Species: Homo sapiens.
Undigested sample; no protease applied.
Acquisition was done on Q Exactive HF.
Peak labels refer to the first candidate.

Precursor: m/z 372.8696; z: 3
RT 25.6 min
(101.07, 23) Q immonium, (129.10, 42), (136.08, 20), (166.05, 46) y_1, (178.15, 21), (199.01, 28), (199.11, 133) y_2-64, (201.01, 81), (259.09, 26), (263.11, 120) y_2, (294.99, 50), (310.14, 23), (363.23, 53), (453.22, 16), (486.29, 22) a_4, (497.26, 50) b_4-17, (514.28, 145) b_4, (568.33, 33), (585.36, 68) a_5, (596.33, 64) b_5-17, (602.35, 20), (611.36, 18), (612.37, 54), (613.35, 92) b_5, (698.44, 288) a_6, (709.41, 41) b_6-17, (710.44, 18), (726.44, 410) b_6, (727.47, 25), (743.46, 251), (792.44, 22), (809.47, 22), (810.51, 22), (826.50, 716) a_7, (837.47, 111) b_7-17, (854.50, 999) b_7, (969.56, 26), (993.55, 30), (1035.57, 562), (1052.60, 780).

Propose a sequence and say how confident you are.
1. SRNRVIQPM(ox) (99%)

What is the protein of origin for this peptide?
Chaperone Ric-8A (RIC8A, Q9NPQ8), residues 491 to 499.

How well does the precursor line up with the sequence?
The theoretical value, m/z 372.8696, yields a relative error of 0.0 ppm.